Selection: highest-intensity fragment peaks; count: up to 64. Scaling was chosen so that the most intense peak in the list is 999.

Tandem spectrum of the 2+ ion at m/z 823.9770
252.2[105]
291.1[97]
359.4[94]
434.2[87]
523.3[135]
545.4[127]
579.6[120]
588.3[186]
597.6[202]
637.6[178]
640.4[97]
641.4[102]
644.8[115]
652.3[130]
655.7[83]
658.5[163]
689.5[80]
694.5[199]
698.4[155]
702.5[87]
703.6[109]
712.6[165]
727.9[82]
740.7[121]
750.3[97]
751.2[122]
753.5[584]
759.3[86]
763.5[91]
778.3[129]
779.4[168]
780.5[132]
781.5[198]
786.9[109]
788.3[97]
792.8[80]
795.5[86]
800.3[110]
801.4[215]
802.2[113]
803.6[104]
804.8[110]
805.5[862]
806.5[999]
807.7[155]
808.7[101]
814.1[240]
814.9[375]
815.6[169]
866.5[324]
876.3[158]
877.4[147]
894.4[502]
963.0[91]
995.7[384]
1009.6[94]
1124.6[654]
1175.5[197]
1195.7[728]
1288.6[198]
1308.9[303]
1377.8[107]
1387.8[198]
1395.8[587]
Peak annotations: y_3 +VLK at 359.4 | y_7 at 753.5 | y_8 +I at 866.5 | y_9 +E at 995.7 | y_10 +E at 1124.6 | y_11 +A at 1195.7 | y_12 +I at 1308.9 | y_13 +S at 1395.8 | y_13^2 at 698.4 | b_2 +HN at 252.2 | b_5 +SIA at 523.3 | b_6 +E at 652.3 | b_7 +E at 781.5 | b_8 +I at 894.4 | b_11 +PIA at 1175.5 | b_12 +I at 1288.6 | b_13 +V at 1387.8 | y_13-18 at 1377.8 | y_13-18^2 at 689.5 | b_4-18 at 434.2 | b_8-18 at 876.3 | p-18^2 at 814.9
Rank 1: HNSIAEEIPIAIVLK
Conf.: 99%
Calculated mass: 1645.9403 Da
Explained intensity: 48%
Bond coverage: 10 of 14
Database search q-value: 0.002
Source protein: DNA-directed RNA polymerase III subunit RPC2 (RET1, P22276)
Location: 244-258
Organism: Saccharomyces cerevisiae
Stretches of unproven order: H1-N2, P9-A11, L14-K15

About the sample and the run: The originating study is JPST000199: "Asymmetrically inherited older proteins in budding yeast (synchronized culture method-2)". The sample was sourced from Saccharomyces cerevisiae. Conditions of this sample: run type: fraction series; material: daughter cells; time: one synchronized cell cycle from virgin G1 cells; fraction: 7. Digestion enzyme: trypsin. MS/MS acquired on LTQ Orbitrap. Fragment m/z values are accurate only to about 0.5.